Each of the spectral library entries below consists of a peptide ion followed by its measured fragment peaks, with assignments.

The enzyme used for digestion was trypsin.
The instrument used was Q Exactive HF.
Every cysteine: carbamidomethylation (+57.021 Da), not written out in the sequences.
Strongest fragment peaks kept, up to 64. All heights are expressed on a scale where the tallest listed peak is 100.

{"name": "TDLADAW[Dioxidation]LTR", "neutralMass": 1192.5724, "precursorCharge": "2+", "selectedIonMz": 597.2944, "mz": [569.375, 175.118, 217.081, 120.081, 736.358, 977.500, 129.102, 864.416, 189.087, 498.302, 389.249, 601.328, 242.150, 607.318, 201.123, 136.076, 301.168, 215.138, 718.350, 288.202, 846.406, 187.144, 847.393, 171.076, 147.113, 214.145, 959.491, 102.055, 497.318, 385.219, 262.118, 173.128, 589.307, 199.180, 303.177, 171.112, 197.128, 330.165, 159.112, 186.123, 423.708, 154.050, 141.102, 470.310, 126.055, 101.071, 219.149, 235.108, 183.149, 112.087, 217.095, 213.159, 158.092, 272.172, 1157.746, 1081.479, 185.164, 246.155, 155.081, 185.128, 193.096, 225.124, 133.060, 116.071], "rel_int": [100, 64, 58, 43, 36, 34, 34, 33, 33, 28, 24, 19, 18, 17, 16, 14, 13, 13, 13, 12, 12, 12, 12, 11, 10, 10, 10, 9, 9, 9, 9, 9, 8, 8, 8, 8, 8, 7, 7, 7, 7, 7, 7, 7, 7, 7, 6, 6, 6, 6, 6, 6, 6, 6, 6, 6, 6, 6, 5, 5, 5, 5, 5, 5], "ann": ["", "y1", "b2", "", "", "y8", "", "y7", "a2", "", "y3", "", "", "y4", "", "", "", "", "", "", "y7-18", "", "y7-17", "", "", "", "y8-18", "", "", "", "", "", "y4-18", "", "", "", "", "b3", "", "", "y7-18^2", "", "", "", "", "", "", "", "", "imm(R-17)", "", "", "y1-17", "", "", "", "", "", "", "", "", "", "", ""]}
ID confidence: probable, 90%

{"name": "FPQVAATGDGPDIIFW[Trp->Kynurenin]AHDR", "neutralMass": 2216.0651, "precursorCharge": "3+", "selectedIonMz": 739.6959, "mz": [835.380, 120.081, 948.465, 688.312, 175.118, 498.240, 1156.523, 226.118, 230.112, 213.086, 101.071, 129.102, 270.107, 217.133, 136.075, 427.203, 472.254, 665.828, 228.133, 614.329, 201.122, 187.107, 887.423, 185.164, 325.185, 200.138, 290.144, 373.186, 173.128, 1330.651, 1062.549, 183.149, 1061.549, 221.128, 964.525, 1079.573, 245.127, 802.376, 396.223, 944.443, 183.112, 923.448, 467.259, 543.289, 1176.573, 233.164, 155.081, 671.289, 197.128, 300.190, 199.180, 401.190, 637.318, 873.916, 1078.571, 418.194, 249.122, 215.700, 115.086, 715.375, 110.071, 159.113, 751.850, 176.106], "rel_int": [100, 66, 52, 40, 39, 36, 35, 27, 22, 20, 20, 19, 18, 17, 17, 15, 15, 15, 15, 14, 14, 14, 14, 14, 13, 13, 12, 12, 10, 10, 10, 10, 10, 10, 6, 6, 6, 6, 6, 6, 6, 6, 6, 6, 6, 5, 5, 5, 5, 5, 5, 5, 5, 5, 5, 5, 5, 5, 5, 5, 5, 5, 5, 4], "ann": ["y6", "imm(F)", "y7", "y5", "y1", "y4", "b12", "internal PQ", "internal ATG", "internal PD", "imm(Q)", "", "internal DGP", "a2", "", "y3", "b4", "y11^2", "internal QV", "b6", "", "", "b9", "", "internal PQV", "internal QV-28", "y2", "b3", "", "y11", "y8 iso1", "", "y8", "", "", "", "b2", "y14^2", "internal PQVA", "b10", "", "", "internal PQVAA", "b5", "y9", "", "internal GP", "y5-17", "", "", "", "", "y10^2", "", "", "y6^2", "", "", "", "b7", "imm(H)", "", "y13^2", ""]}
ID confidence: probable, 90%

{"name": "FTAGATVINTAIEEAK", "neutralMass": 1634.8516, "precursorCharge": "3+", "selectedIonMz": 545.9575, "mz": [120.081, 589.319, 221.128, 176.107, 875.445, 143.118, 660.354, 129.102, 476.234, 761.404, 329.181, 218.150, 201.123, 630.324, 147.113, 231.112, 165.102, 136.076, 676.376, 175.119, 171.113, 531.256, 249.123, 775.443, 857.434, 283.139, 219.113, 130.086, 173.129, 971.504, 301.150, 382.208, 858.421, 185.165, 970.522, 347.192, 988.529, 230.113, 311.171, 612.314, 228.134, 773.430, 276.134, 302.150, 216.098, 212.103, 173.092, 229.118, 277.155, 874.511, 145.097, 288.203, 648.332, 286.140, 243.134, 249.160, 549.268, 155.082, 294.181, 191.118, 1001.541, 400.218, 157.134, 429.220], "rel_int": [100, 23, 21, 20, 19, 18, 16, 15, 15, 14, 14, 13, 13, 12, 12, 12, 12, 12, 12, 11, 11, 11, 10, 10, 10, 10, 9, 9, 8, 8, 8, 8, 8, 7, 7, 7, 7, 6, 6, 6, 6, 6, 6, 6, 6, 6, 6, 6, 5, 5, 5, 5, 5, 5, 5, 4, 4, 4, 4, 4, 4, 4, 4, 4], "ann": ["imm(F)", "y5", "a2", "", "", "", "y6", "y1-18", "y4", "", "y3-18", "y2", "y2-17", "b7-18", "y1", "b2-18", "", "", "", "", "", "b6-18", "b2", "", "y8-18", "", "", "y1-17", "", "y9-17", "internal TAGA", "", "", "", "y9-18", "y3", "y9", "internal TAG", "", "", "internal IN", "", "", "b3-18", "internal NT", "internal TAG-18", "internal TA", "", "", "", "internal TA-28", "", "b7", "", "internal IE", "", "b6", "internal TA-18", "", "", "", "internal INTA", "", "y8-18^2"]}
ID confidence: secure, 99%